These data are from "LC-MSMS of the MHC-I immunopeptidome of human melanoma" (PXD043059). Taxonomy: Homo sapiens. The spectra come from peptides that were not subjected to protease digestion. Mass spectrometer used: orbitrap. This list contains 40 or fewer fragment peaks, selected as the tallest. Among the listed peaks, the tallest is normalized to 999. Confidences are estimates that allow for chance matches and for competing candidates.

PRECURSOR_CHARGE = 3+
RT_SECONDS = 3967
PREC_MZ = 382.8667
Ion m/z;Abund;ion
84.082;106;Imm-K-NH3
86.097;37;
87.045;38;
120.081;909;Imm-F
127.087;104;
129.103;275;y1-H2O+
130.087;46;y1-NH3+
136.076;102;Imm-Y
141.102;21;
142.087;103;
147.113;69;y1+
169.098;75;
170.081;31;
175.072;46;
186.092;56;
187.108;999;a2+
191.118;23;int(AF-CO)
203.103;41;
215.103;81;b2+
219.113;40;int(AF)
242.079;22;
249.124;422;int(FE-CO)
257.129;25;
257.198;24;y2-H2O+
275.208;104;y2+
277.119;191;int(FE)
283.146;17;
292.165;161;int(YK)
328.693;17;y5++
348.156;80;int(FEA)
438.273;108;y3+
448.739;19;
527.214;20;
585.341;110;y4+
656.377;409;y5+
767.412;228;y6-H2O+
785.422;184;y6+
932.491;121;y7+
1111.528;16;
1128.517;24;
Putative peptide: DVFEAFYKK - confident
Mods: none
Theoretical neutral mass: 1145.5757 Da
Precursor error: +2.2 ppm
Intensity explained: 87%
Bonds covered: 7 of 8
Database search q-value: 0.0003
Precursor neutral mass: 1145.578 Da
Order not shown by the fragments: D1-V2